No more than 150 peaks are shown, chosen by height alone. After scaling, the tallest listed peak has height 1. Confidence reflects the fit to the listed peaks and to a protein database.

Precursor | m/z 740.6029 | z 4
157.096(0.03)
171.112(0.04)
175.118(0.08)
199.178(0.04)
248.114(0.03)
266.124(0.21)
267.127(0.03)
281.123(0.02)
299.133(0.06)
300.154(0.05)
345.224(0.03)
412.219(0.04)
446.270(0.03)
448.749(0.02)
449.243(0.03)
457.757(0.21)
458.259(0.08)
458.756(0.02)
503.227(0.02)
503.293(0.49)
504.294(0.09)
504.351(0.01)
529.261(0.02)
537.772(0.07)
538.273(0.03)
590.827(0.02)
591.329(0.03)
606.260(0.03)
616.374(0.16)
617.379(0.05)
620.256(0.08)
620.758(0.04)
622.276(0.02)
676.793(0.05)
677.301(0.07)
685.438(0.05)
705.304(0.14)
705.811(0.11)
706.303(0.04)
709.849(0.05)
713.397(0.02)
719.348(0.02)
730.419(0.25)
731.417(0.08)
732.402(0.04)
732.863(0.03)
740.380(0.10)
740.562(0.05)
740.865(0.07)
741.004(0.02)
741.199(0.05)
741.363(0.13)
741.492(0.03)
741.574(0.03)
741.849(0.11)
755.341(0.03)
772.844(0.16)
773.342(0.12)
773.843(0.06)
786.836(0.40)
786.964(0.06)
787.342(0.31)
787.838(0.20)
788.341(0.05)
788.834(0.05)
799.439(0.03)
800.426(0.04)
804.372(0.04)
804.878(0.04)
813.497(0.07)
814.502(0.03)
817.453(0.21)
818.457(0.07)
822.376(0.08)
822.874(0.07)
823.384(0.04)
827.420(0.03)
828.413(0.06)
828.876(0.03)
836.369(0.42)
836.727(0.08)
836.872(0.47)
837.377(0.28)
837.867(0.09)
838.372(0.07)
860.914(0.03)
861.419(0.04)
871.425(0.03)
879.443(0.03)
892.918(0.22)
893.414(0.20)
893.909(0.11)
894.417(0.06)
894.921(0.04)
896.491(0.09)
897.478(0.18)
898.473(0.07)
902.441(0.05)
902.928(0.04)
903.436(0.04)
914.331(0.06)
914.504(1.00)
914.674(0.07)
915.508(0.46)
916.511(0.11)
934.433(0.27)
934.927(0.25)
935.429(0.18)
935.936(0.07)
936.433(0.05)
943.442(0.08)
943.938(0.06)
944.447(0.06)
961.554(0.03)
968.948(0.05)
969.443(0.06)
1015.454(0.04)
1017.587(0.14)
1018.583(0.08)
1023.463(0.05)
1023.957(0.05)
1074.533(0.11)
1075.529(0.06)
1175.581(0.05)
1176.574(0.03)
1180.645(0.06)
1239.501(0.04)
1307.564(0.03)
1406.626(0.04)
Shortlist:
1. AGHPFMW[+31.9898]NEHLGYVLTC[+57.0215]PSNLGTGLR (70%)
2. AGHPFM[+31.9898]WNEHLGYVLTC[+57.0215]PSNLGTGLR (15%)
Protein's organism: Mus musculus
Assigned peaks, assuming the first:
internal LG 171.112
y1+ 175.118
b3-H2O+ 248.114
b3+ 266.124
b3+ 13C 267.127
internal PSN-H2O 281.123
internal PSN 299.133
y3+ 345.224
internal PSNL 412.219
y4+ 446.270
y9-H2O++ 448.749
y9-NH3++ 449.243
y9++ 457.757
y9++ 13C 458.259
y5+ 503.293
y5+ 13C 504.294
y10-NH3++ 529.261
y10++ 537.772
y10++ 13C 538.273
y6+ 616.374
y6+ 13C 617.379
b10++ 620.256
b10++ 13C 620.758
b11++ 676.793
b11++ 13C 677.301
b12++ 705.304
b12++ 13C 705.811
y7-NH3+ 713.397
y7+ 730.419
y7+ 13C 731.417
b13++ 786.836
b13++ 13C 787.342
b13++ 13C2 787.838
b13++ 13C3 788.341
y8-H2O+ 799.439
y8-NH3+ 800.426
y8+ 817.453
y8+ 13C 818.457
b14++ 836.369
b14++ 13C 836.872
b14++ 13C2 837.377
b15++ 892.918
b15++ 13C 893.414
b15++ 13C2 893.909
b15++ 13C3 894.417
y9-H2O+ 896.491
y9-NH3+ 897.478
y9-NH3+ 13C 898.473
y9+ 914.504
y9+ 13C 915.508
y9+ 13C2 916.511
b16-H2O++ 934.433
b16-H2O++ 13C 934.927
b16-H2O++ 13C2 935.429
b16-H2O++ 13C3 935.936
b16++ 943.442
b16++ 13C 943.938
b16++ 13C2 944.447
b17++ 1023.463
b17++ 13C 1023.957
y10+ 1074.533
y10+ 13C 1075.529
y11+ 1175.581
b10+ 1239.501

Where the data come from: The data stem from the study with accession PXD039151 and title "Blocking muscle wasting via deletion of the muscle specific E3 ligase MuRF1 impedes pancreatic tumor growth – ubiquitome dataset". The sample was taken from Mus musculus. Sample details: material: tibialis anterior muscle (pooled); extract: diGly (K-ε-GG) ubiquitin remnant peptide enrichment. Proteins were subjected to digestion with trypsin. Fragment spectra were generated by HCD and measured on Orbitrap Fusion Lumos.